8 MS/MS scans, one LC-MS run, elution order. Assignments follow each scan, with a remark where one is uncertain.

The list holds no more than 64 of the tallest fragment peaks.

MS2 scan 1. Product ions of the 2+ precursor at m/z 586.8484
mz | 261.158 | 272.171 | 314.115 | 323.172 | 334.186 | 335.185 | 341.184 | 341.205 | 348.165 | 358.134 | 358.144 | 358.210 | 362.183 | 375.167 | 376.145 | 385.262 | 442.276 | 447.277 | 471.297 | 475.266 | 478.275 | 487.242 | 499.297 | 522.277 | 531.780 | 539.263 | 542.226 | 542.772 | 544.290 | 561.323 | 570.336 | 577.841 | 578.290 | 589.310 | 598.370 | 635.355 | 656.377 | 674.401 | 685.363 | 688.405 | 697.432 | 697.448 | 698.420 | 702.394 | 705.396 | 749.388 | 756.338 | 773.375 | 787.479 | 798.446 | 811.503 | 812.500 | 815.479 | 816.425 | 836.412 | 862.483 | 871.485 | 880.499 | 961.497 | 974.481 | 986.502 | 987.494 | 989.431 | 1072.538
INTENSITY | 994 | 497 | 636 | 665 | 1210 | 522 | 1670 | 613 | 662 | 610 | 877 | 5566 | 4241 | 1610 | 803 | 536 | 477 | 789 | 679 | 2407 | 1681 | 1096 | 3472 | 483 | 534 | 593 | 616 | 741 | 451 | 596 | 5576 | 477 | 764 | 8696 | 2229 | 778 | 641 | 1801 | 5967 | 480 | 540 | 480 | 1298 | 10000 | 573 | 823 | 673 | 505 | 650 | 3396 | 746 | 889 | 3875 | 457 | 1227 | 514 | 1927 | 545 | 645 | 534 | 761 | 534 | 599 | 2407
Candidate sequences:
#1 (-18.01)-ELHINLIPNK - likely
Annotated peaks:
| m/z | ion |
|---|---|
| 261.158 | y2 |
| 334.186 | a3 |
| 341.184 | y3-NH3 |
| 341.205 | y6-NH3²⁺ |
| 358.210 | y3 |
| 362.183 | b3 |
| 471.297 | y4 |
| 475.266 | b4 |
| 478.275 | internal-LHIN |
| 577.841 | parent-H2O²⁺ |
| 589.310 | b5 |
| 674.401 | a6 |
| 685.363 | b6-NH3 |
| 698.420 | y6 |
| 702.394 | b6 |
| 787.479 | a7 |
| 798.446 | b7-NH3 |
| 811.503 | y7 |
| 815.479 | b7 |

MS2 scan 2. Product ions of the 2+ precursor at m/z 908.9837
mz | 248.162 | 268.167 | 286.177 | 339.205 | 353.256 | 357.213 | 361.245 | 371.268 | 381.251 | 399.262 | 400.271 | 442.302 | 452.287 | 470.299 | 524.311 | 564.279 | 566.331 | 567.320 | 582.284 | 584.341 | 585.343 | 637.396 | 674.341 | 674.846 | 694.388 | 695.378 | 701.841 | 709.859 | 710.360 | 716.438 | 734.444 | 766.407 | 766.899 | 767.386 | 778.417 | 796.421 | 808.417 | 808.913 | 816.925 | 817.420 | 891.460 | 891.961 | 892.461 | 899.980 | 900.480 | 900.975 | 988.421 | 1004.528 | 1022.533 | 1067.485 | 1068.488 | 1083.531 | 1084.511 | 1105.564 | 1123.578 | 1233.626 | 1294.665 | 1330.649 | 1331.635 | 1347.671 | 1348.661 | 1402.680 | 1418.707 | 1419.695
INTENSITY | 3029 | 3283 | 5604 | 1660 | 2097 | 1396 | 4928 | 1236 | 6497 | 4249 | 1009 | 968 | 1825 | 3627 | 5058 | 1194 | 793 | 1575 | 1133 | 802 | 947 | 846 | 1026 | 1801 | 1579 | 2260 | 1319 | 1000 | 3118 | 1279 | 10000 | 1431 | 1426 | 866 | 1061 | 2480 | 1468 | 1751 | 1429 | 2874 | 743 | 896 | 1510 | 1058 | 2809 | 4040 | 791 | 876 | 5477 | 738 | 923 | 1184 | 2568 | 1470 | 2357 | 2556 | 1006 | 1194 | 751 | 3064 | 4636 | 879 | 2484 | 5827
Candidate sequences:
#1 AITIANQT(-18.01)NC(+71.04)PLYITK - probable
PTMs: dehydration on T8 and propionamide on C10
Molecular formula: C81H133N21O24S
Precursor error: -1.4 ppm
Explained intensity: 68%
Order not shown by the fragments: A1-I2, N9-C10, T15-K16
Annotated peaks:
| m/z | ion |
|---|---|
| 248.162 | y2 |
| 268.167 | b3-H2O |
| 286.177 | b3 |
| 361.245 | y3 |
| 371.268 | a4 |
| 381.251 | b4-H2O |
| 399.262 | b4 |
| 442.302 | a5 |
| 452.287 | b5-H2O |
| 470.299 | b5 |
| 524.311 | y4 |
| 566.331 | b6-H2O |
| 567.320 | b6-NH3 |
| 584.341 | b6 |
| 637.396 | y5 |
| 674.341 | y11²⁺ |
| 694.388 | b7-H2O |
| 695.378 | b7-NH3 |
| 709.859 | y12²⁺ |
| 716.438 | y6-H2O |
| 734.444 | y6 |
| 766.407 | y13²⁺ |
| 778.417 | b8-NH3 |
| 808.417 | y14-NH3²⁺ |
| 808.913 | y14-NH3²⁺ iso1 |
| 816.925 | y14²⁺ |
| 891.460 | b9-H2O |
| 892.461 | b9-NH3 |
| 899.980 | parent-H2O²⁺ |
| 900.480 | parent-NH3²⁺ |
| 900.975 | parent-NH3²⁺ iso1 |
| 1004.528 | y8-H2O |
| 1022.533 | y8 |
| 1083.531 | b10 |
| 1105.564 | y9 |
| 1233.626 | y10 |
| 1330.649 | y11-NH3 |
| 1347.671 | y11 |
| 1418.707 | y12 |

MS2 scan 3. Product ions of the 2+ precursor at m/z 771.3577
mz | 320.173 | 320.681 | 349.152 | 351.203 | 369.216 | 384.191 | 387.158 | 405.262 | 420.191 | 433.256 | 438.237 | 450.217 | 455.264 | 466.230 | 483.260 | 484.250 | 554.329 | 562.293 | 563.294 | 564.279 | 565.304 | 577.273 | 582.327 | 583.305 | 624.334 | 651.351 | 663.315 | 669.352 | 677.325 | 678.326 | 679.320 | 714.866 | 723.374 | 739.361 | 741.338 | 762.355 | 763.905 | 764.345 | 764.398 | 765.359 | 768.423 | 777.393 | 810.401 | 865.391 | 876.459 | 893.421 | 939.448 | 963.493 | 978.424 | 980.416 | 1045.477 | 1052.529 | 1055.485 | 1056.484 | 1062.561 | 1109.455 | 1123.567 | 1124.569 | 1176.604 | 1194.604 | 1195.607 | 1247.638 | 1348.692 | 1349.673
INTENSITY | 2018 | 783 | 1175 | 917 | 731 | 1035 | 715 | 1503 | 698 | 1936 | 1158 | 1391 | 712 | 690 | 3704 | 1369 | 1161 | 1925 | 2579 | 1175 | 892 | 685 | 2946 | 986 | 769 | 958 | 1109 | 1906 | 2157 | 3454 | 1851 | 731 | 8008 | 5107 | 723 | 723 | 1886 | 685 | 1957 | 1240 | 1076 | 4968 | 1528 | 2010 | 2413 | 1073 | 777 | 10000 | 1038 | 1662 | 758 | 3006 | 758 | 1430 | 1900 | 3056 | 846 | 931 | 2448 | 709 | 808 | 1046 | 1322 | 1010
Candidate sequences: not identified

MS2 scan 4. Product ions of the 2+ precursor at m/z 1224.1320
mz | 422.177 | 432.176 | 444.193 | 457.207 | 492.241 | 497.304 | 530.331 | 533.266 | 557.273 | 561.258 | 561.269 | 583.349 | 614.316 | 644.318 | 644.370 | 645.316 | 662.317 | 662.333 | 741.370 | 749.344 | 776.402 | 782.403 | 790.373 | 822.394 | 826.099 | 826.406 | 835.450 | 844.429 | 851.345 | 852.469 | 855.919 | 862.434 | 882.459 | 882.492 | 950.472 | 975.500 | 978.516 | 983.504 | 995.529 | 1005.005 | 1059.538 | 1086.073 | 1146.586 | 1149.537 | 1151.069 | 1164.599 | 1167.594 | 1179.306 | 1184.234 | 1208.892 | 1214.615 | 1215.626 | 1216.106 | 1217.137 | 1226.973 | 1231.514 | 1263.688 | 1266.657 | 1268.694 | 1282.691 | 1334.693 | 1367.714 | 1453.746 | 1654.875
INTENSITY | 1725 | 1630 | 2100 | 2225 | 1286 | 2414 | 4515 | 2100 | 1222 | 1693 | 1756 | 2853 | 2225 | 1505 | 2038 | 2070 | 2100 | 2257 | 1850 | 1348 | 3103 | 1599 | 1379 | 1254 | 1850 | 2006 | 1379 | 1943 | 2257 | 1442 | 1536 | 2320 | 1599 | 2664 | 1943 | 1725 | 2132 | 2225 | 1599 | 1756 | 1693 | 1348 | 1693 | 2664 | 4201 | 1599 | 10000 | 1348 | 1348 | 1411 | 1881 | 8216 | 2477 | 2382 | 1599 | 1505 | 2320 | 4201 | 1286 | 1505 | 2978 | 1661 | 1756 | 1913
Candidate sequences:
#1 IYSQSTLSLSTVAN(+0.98)EAHNNLGVK - possible
Annotated peaks:
| m/z | ion |
|---|---|
| 492.241 | b4 |
| 530.331 | y5 |
| 561.269 | b5-H2O |
| 644.370 | y6 |
| 662.317 | b6-H2O |
| 835.450 | y8-NH3 |
| 852.469 | y8 |
| 862.434 | b8-H2O |
| 950.472 | b18-H2O²⁺ |
| 975.500 | b9-H2O |
| 978.516 | y19²⁺ |
| 1151.069 | b22²⁺ |
| 1164.599 | b11-NH3 |
| 1167.594 | y11 |
| 1215.626 | parent-NH3²⁺ |
| 1266.657 | y12 |
| 1334.693 | b13-NH3 |
| 1367.714 | y13 |

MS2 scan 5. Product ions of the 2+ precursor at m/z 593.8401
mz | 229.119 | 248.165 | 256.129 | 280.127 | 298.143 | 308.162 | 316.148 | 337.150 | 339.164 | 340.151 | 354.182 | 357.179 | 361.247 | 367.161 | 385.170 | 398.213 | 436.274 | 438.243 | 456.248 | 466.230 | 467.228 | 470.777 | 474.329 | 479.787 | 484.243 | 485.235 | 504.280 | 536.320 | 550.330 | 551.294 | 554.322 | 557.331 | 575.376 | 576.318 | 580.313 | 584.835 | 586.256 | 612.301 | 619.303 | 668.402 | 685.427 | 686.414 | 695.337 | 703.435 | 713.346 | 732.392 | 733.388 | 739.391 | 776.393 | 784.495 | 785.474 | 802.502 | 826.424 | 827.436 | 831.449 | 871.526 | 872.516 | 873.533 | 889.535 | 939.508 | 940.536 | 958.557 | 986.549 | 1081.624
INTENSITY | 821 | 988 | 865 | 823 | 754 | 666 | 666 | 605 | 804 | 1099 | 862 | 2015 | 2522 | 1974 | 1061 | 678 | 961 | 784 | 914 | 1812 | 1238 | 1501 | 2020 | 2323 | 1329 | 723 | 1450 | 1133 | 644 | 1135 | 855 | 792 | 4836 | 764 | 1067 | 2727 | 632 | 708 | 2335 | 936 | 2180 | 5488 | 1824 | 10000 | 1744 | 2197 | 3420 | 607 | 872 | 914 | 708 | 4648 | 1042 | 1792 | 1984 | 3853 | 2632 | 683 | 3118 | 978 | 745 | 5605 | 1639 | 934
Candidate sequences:
#1 DLSS(-18.01)VQTLLTK - possible
#2 DLS(-18.01)SVQTLLTK - unlikely
Annotated peaks (first sequence):
| m/z | ion |
|---|---|
| 229.119 | b2 |
| 248.165 | y2 |
| 256.129 | internal-SS(-18.01)V |
| 298.143 | b3-H2O |
| 316.148 | b3 |
| 357.179 | a4 |
| 361.247 | y3 |
| 367.161 | b4-H2O |
| 385.170 | b4 |
| 436.274 | y8²⁺ |
| 456.248 | a5 |
| 466.230 | b5-H2O |
| 470.777 | y9-H2O²⁺ |
| 474.329 | y4 |
| 479.787 | y9²⁺ |
| 484.243 | b5 |
| 536.320 | y10²⁺ |
| 575.376 | y5 |
| 584.835 | parent-H2O²⁺ |
| 612.301 | b6 |
| 685.427 | y6-H2O |
| 686.414 | y6-NH3 |
| 695.337 | b7-H2O |
| 703.435 | y6 |
| 713.346 | b7 |
| 784.495 | y7-H2O |
| 785.474 | y7-NH3 |
| 802.502 | y7 |
| 826.424 | b8 |
| 871.526 | y8 |
| 939.508 | b9 |
| 940.536 | y9-H2O |
| 958.557 | y9 |

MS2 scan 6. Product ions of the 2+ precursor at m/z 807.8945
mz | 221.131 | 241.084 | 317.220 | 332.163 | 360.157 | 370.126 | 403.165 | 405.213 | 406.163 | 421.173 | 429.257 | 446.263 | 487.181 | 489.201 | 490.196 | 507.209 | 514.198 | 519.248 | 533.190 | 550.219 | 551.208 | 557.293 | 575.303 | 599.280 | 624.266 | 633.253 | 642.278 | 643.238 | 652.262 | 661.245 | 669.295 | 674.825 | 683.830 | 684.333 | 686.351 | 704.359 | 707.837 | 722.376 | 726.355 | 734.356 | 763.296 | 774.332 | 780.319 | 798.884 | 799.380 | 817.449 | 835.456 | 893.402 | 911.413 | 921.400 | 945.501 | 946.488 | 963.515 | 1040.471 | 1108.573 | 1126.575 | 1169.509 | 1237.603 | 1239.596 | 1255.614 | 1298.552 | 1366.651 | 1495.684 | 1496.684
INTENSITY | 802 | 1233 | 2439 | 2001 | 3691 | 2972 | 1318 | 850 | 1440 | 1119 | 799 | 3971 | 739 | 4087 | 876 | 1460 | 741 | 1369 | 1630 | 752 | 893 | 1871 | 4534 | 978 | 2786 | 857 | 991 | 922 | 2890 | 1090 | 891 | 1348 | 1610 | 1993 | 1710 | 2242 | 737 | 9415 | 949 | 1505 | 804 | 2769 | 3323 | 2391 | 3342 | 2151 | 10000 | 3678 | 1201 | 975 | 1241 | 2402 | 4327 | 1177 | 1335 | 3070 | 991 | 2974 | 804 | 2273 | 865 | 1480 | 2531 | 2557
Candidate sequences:
#1 FTE(-18.01)EYQLFEELGK - possible
#2 FTEE(-18.01)YQLFEELGK - possible
#3 FT(-18.01)EEYQLFEELGK - unlikely
Annotated peaks (first sequence):
| m/z | ion |
|---|---|
| 221.131 | a2 |
| 241.084 | internal-E(-18.01)E |
| 317.220 | y3 |
| 332.163 | a3 |
| 360.157 | b3 |
| 405.213 | internal-YQL |
| 406.163 | internal-FEE |
| 421.173 | internal-EYQ |
| 446.263 | y4 |
| 489.201 | b4 |
| 519.248 | internal-LFEE |
| 557.293 | y5-H2O |
| 575.303 | y5 |
| 624.266 | a5 |
| 652.262 | b5 |
| 674.825 | y11-H2O²⁺ |
| 683.830 | y11²⁺ |
| 684.333 | y11²⁺ iso1 |
| 704.359 | y6-H2O |
| 722.376 | y6 |
| 734.356 | y12²⁺ |
| 763.296 | b6-NH3 |
| 780.319 | b6 |
| 798.884 | parent-H2O²⁺ |
| 799.380 | parent-NH3²⁺ |
| 817.449 | y7-H2O |
| 835.456 | y7 |
| 893.402 | b7 |
| 945.501 | y8-H2O |
| 946.488 | y8-NH3 |
| 963.515 | y8 |
| 1040.471 | b8 |
| 1108.573 | y9-H2O |
| 1126.575 | y9 |
| 1169.509 | b9 |
| 1237.603 | y10-H2O |
| 1255.614 | y10 |
| 1298.552 | b10 |
| 1366.651 | y11 |

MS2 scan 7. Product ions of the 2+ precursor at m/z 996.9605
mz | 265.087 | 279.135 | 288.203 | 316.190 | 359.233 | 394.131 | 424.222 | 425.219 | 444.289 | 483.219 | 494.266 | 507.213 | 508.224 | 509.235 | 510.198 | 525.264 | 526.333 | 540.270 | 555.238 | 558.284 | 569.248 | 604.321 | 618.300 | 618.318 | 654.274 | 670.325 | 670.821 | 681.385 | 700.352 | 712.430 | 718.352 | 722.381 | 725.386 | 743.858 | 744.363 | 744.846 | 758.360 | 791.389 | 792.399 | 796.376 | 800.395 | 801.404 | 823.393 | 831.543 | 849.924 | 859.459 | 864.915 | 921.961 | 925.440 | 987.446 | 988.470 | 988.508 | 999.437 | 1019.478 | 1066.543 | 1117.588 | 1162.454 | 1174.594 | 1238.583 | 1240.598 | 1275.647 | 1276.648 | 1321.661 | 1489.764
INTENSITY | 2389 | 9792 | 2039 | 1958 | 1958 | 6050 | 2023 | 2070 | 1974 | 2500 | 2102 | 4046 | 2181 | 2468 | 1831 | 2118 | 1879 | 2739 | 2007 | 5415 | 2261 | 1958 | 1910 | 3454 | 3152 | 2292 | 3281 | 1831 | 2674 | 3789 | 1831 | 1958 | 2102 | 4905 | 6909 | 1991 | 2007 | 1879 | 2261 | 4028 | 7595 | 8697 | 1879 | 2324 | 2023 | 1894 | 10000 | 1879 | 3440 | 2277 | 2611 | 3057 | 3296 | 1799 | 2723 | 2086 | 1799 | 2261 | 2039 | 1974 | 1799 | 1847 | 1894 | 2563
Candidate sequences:
#1 C(+47.98)LELFTELAEDKENYK - probable
PTMs: trioxidation on C1
Molecular formula: C86H133N19O33S
Precursor error: +1.5 ppm
Explained intensity: 34%
Order not shown by the fragments: C1-L2, E7-A9, D11-E13, N14-K16
Annotated peaks:
| m/z | ion |
|---|---|
| 265.087 | b2 |
| 394.131 | b3 |
| 424.222 | y3 |
| 507.213 | b4 |
| 654.274 | b5 |
| 670.325 | y11²⁺ |
| 670.821 | y11²⁺ iso1 |
| 743.858 | y12²⁺ |
| 744.363 | y12²⁺ iso1 |
| 791.389 | y13-H2O²⁺ |
| 796.376 | y6 |
| 800.395 | y13²⁺ |
| 864.915 | y14²⁺ |
| 925.440 | y7 |
| 1238.583 | y10 |

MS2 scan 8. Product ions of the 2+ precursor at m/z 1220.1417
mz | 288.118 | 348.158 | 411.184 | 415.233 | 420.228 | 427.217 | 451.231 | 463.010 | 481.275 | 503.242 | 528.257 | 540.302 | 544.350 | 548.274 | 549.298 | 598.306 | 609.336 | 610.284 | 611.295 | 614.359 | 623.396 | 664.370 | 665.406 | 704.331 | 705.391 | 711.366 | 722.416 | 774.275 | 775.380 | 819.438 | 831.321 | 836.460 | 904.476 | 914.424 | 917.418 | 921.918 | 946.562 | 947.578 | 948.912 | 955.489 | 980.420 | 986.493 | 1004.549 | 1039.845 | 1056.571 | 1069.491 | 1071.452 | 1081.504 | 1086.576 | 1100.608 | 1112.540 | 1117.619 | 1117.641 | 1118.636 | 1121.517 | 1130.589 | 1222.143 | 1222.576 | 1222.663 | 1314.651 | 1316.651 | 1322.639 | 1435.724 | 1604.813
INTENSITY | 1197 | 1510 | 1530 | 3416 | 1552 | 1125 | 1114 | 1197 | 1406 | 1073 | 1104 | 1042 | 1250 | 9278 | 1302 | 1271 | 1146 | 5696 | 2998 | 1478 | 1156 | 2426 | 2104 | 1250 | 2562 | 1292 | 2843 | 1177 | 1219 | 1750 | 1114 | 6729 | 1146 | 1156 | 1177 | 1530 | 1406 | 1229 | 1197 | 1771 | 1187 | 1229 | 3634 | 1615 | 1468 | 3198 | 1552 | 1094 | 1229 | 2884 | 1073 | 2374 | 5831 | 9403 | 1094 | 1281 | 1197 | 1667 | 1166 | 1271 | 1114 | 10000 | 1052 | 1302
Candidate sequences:
#1 GNPVLQLNPALPGVFGGPYPFGID - probable
PTMs: none
Molecular formula: C116H171N27O31
Precursor error: +2.2 ppm
Explained intensity: 41%
Order not shown by the fragments: G1-L5, P9-A10, P12-V14, F15-Y19, P20-D24
Annotated peaks:
| m/z | ion |
|---|---|
| 415.233 | internal-PFGI |
| 481.275 | b5 |
| 548.274 | y5 |
| 609.336 | b6 |
| 705.391 | b7-NH3 |
| 722.416 | b7 |
| 819.438 | b8-NH3 |
| 836.460 | b8 |
| 1004.549 | b10 |
| 1069.491 | y10 |
| 1100.608 | b11-NH3 |
| 1117.641 | b11 |
| 1322.639 | y13 |
| 1435.724 | y14 |

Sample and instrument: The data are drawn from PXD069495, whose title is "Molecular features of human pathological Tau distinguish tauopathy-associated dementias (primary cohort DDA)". Source species: Homo sapiens. Protease for the digest: trypsin. Instrument | timsTOF Pro.